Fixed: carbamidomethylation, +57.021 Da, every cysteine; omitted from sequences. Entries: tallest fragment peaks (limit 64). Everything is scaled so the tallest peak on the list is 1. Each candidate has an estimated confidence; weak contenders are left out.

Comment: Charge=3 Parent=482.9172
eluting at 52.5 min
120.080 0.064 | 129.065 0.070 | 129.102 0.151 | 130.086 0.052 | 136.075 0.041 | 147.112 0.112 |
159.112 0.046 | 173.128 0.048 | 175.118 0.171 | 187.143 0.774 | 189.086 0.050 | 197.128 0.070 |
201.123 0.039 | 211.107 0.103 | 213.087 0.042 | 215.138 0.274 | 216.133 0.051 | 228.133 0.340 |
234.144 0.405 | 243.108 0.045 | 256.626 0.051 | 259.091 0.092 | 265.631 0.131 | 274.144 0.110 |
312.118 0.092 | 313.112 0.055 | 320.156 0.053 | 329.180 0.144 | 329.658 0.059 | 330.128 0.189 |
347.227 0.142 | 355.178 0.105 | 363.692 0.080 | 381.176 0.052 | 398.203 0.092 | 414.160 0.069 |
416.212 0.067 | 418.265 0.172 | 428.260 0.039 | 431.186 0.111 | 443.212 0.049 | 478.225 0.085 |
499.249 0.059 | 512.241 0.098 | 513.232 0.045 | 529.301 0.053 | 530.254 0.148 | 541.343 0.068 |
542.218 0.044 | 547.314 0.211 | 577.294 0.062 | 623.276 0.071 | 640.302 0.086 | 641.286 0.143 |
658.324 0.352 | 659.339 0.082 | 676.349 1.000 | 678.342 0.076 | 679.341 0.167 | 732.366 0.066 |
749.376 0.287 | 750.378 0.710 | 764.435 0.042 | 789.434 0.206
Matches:
* VQTSNQIEEALSK	firm
Modifications: none; Bond coverage: 10 of 12; From protein: LemA family protein (NVIE_017520, A0A060HLB9); Residues whose order the peaks leave open: V1-Q2
What each peak is: y6 (676.349); y2 (234.144); b2 (228.133); y7 (789.434); EEA internal (330.128); y4 (418.265); y1-H2O (129.102); b5 (530.254); b3 (329.180); b6-NH3 (641.286); y3 (347.227); y1 (147.112); QTSN internal (431.186); b2-NH3 (211.107); b5-H2O (512.241); EEA-H2O internal (312.118); b4-H2O (398.203); EE internal (259.091); b6-H2O (640.302); b4 (416.212); y5-H2O (529.301); y1-NH3 (130.086); y2-H2O (216.133); TS internal (189.086); IEEA internal (443.212); NQ internal (243.108); b5-NH3 (513.232); y4-NH3++ (201.123)

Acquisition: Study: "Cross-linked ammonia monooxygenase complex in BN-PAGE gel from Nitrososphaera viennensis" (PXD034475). The biological source of the sample is Nitrososphaera viennensis EN76. Experimental condition: strain: EN76; material: membrane protein complex (ammonia monooxygenase band); treatment: DSSO cross-linking; medium: freshwater medium with ammonium chloride and pyruvate, continuous culture; extract: DDM membrane extract, BN-PAGE band 7. Protease for the digest: trypsin. Instrument: Q Exactive HF, HCD.